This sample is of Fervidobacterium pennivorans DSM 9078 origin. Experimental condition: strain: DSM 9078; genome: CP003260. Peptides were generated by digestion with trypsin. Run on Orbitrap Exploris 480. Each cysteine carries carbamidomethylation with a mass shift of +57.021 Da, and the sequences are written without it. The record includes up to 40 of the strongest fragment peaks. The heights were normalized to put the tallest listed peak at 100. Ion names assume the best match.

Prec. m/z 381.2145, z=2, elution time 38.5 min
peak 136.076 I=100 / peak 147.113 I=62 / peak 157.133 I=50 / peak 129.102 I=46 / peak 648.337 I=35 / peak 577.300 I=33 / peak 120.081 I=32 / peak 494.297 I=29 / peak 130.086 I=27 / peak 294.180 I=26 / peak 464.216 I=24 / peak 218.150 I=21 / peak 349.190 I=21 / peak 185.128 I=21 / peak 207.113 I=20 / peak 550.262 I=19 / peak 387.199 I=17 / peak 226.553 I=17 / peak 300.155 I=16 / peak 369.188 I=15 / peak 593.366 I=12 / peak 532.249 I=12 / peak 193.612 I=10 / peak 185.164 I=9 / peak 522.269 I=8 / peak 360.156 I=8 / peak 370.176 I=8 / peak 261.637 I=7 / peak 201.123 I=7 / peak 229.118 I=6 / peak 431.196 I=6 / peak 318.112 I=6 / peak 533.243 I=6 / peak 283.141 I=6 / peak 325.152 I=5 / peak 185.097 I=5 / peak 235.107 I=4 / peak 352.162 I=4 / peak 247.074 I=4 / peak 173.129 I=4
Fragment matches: 129.102 is y(1)-H2O, 130.086 is y(1)-NH3, 147.113 is y(1), 157.133 is a(2), 185.128 is b(2), 201.123 is y(2)-NH3, 218.150 is y(2), 300.155 is internal AID, 318.112 is internal DMA, 349.190 is y(3), 360.156 is internal IDM, 431.196 is internal AIDM, 464.216 is y(4), 577.300 is y(5), 648.337 is y(6)
Proposed sequence: LAIDMAK
Chance of being right: 99%
Mods: none
Mass error: -1.1 ppm
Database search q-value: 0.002
Order not fixed by the main ion series: none